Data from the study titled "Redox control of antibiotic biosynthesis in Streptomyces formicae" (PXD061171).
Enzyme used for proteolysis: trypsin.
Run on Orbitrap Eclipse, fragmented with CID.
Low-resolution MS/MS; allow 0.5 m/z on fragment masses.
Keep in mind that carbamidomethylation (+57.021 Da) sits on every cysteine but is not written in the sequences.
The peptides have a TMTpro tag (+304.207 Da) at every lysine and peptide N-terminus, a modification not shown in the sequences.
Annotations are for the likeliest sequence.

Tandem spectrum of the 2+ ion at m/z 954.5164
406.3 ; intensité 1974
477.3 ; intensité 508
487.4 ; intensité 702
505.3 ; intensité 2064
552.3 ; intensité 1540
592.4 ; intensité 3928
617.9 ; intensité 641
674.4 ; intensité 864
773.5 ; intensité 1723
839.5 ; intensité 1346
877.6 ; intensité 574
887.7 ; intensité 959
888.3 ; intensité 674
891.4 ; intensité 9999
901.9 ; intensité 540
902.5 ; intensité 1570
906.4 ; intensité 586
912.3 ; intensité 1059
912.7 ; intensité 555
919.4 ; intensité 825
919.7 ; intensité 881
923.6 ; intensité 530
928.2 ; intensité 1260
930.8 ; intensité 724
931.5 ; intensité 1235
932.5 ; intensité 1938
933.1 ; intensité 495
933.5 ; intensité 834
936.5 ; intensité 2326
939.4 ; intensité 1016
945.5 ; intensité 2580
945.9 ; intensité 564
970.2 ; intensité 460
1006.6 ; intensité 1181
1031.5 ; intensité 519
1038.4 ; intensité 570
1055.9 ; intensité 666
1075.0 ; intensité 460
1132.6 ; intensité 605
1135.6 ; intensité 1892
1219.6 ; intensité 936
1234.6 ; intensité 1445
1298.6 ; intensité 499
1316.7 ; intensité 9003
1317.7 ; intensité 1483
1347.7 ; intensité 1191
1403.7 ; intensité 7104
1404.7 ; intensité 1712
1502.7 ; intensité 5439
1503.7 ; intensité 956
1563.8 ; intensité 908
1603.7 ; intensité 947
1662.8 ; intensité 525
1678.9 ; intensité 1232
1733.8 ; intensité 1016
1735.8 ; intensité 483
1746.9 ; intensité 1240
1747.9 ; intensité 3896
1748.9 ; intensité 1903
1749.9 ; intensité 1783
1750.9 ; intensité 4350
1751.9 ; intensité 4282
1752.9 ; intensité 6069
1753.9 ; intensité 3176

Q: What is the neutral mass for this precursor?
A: Using (m/z − 1.00728) × 2, the mass is 1907.018 Da.

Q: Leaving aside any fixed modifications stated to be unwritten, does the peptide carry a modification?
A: No, nothing to report.

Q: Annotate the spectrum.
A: 406.3: b(1), 477.3: a(2), 487.4: b(2)-H2O, 505.3: b(2), 592.4: b(3), 674.4: y(6), 773.5: y(7), 877.6: b(6), 902.5: y(8), 945.5: precursor-H2O++, 1006.6: b(7), 1031.5: y(9), 1132.6: y(10), 1135.6: b(8), 1219.6: y(11), 1234.6: b(9), 1298.6: y(12)-H2O, 1316.7: y(12), 1317.7: y(12) isotope, 1347.7: b(10), 1403.7: y(13), 1404.7: y(13) isotope, 1502.7: y(14), 1503.7: y(14) isotope, 1563.8: b(12), 1662.8: b(13), 1733.8: b(14)

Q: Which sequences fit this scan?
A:
  TVSPSTEEVLSEVAR, probability 99%

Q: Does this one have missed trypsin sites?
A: None were missed.